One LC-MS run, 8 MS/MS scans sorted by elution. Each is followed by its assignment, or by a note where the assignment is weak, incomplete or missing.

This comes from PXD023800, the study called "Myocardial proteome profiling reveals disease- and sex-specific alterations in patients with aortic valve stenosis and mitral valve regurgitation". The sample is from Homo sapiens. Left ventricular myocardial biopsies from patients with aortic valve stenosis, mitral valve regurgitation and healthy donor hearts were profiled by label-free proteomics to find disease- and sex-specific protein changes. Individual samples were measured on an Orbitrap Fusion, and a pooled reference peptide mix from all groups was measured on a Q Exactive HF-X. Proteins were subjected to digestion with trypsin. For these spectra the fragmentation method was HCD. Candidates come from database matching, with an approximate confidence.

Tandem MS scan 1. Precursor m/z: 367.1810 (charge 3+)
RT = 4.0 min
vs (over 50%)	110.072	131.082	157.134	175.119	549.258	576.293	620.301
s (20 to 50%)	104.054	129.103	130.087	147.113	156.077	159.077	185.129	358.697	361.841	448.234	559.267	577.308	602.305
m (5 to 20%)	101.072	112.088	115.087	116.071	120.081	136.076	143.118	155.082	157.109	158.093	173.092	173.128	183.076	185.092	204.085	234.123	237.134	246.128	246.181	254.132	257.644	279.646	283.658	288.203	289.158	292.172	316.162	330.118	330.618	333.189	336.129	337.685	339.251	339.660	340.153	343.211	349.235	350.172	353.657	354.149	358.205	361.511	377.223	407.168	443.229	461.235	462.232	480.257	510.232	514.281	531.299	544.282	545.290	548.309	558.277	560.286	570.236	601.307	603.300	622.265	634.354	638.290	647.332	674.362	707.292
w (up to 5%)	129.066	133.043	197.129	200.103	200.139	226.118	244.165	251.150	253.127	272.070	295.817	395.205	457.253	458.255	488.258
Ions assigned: no assignments
Peptide call: unidentified

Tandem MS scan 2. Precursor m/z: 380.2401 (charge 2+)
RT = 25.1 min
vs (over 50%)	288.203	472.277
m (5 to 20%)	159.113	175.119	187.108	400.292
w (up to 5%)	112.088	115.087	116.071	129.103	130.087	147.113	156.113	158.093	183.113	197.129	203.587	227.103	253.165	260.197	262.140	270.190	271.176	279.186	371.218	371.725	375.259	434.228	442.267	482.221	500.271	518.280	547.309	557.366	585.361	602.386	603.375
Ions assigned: no assignments
Peptide call: no confident match

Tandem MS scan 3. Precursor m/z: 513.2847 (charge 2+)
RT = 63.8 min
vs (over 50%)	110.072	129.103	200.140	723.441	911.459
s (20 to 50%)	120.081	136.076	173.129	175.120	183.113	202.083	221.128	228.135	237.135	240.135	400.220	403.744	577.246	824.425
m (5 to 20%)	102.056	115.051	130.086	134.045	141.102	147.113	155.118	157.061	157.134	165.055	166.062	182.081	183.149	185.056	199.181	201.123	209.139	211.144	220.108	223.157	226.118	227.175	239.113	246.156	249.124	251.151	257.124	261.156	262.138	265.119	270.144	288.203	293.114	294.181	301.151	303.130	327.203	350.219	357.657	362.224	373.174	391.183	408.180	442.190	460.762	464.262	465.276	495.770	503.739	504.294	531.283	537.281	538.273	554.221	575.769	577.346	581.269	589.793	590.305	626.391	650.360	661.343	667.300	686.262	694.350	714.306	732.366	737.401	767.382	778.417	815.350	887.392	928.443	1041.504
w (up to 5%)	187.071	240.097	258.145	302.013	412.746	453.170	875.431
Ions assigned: no assignments
Peptide call: unidentified

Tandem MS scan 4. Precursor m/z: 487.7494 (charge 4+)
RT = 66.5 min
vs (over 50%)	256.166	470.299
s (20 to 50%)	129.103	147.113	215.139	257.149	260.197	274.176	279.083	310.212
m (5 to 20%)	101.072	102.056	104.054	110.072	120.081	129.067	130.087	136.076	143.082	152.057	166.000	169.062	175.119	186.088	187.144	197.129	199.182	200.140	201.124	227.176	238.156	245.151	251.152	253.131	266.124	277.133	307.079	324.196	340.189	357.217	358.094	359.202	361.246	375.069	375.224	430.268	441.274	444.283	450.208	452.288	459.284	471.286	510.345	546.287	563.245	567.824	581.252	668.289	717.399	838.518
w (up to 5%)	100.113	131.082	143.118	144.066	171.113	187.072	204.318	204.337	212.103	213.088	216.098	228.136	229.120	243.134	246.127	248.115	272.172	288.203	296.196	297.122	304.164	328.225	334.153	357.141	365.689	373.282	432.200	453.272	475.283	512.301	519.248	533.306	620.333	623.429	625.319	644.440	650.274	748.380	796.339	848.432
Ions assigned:
147.113 → y1 +K
260.197 → y2 +L
373.282 → y3 +L
187.144 → y3++
510.345 → y4 +H
623.429 → y5 +L
838.518 → y7 +TN
512.301 → y9++ +GQ
129.067 → b2 +GA
266.124 → b3 +H
450.208 → b5 +PS
581.252 → b6 +M
668.289 → b7 +S
796.339 → b8 +Q
129.103 → y1-H2O
130.087 → y1-NH3
475.283 → y8-NH3++
567.824 → y10-H2O++
248.115 → b3-H2O
432.200 → b5-H2O
563.245 → b6-H2O
650.274 → b7-H2O
101.072 → a2
102.056 → Imm-E
104.054 → Imm-M
110.072 → Imm-H
Peptide call: GAHPSMSQEGQTNLHLLK, 99%
PTMs: none | Bond coverage: 13 of 17

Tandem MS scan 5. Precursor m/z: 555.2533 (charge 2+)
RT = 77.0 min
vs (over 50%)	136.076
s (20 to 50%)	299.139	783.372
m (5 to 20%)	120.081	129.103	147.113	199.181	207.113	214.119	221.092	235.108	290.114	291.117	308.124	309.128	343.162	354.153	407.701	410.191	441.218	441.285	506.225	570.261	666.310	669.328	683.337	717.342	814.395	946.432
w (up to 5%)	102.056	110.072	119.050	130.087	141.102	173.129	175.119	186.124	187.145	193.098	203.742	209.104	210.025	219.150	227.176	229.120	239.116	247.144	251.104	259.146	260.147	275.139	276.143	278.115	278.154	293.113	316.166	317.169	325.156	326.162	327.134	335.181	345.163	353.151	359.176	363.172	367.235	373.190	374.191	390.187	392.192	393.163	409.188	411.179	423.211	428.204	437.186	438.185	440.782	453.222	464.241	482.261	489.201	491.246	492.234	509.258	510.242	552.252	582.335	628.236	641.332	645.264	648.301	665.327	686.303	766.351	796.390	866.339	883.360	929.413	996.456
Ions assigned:
147.113 → y1 +K
278.154 → y2 +M
441.218 → y3 +Y
570.261 → y4 +E
669.328 → y5 +V
783.372 → y6 +N
392.192 → y6++
946.432 → y7 +Y
327.134 → b2 +YY
129.103 → y1-H2O
130.087 → y1-NH3
552.252 → y4-H2O
326.162 → y5-H2O++
766.351 → y6-NH3
929.413 → y7-NH3
309.128 → b2-H2O
299.139 → a2
186.124 → int NV-CO
214.119 → int NV
229.120 → int VE
278.115 → int YN
293.113 → int EY
343.162 → int NVE
506.225 → int YNVE
102.056 → Imm-E
136.076 → Imm-Y
Peptide call: YYNVEYMK, 99%
PTMs: none | Bond coverage: 7 of 7
Apparently also in the isolation window: PGLVDSNPAPPESQEK/3 at m/z 555.61, with b4 367.235, b5 482.261, y4 491.246, b7 683.337, y6 717.342, y7 814.395

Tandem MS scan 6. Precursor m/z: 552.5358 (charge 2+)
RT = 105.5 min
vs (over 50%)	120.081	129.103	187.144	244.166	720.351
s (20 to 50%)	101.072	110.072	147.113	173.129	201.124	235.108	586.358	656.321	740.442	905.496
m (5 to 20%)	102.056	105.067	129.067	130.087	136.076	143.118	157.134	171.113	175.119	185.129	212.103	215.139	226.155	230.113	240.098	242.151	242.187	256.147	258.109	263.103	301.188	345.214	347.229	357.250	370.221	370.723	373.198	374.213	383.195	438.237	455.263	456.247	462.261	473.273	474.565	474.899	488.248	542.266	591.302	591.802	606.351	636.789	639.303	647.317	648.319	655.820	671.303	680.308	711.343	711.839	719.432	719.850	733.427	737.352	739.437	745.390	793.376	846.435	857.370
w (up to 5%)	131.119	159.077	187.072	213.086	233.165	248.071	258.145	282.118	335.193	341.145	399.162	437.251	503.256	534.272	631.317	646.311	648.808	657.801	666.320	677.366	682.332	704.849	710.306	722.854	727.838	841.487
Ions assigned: no assignments
Peptide call: unknown

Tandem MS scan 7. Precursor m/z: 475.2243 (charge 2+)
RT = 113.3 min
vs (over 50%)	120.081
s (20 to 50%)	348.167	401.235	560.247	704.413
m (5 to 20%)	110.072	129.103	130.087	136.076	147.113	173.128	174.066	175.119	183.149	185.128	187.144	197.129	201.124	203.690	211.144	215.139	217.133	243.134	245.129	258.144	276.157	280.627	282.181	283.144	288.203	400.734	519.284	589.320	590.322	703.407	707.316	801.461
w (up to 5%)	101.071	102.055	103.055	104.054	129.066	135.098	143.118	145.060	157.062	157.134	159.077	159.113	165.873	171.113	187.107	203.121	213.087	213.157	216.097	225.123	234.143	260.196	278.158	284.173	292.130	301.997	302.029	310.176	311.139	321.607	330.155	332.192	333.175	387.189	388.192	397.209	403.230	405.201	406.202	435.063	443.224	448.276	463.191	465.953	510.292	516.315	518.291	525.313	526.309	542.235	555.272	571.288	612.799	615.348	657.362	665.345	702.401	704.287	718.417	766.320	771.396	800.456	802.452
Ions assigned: no assignments
Peptide call: not identified

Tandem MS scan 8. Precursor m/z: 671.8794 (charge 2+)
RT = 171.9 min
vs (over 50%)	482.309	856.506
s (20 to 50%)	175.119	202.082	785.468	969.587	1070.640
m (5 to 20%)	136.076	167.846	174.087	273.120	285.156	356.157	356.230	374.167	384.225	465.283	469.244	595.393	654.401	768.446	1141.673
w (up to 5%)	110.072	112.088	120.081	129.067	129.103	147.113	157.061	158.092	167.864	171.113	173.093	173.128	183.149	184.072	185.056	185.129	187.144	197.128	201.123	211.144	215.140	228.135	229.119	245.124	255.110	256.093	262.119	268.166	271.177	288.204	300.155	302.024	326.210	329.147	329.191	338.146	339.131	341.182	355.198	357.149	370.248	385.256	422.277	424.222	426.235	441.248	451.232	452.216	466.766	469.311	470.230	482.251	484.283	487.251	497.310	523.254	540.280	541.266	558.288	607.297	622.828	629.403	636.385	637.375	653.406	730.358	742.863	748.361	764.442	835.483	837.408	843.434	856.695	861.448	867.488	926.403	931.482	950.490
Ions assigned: no assignments
Peptide call: no reliable match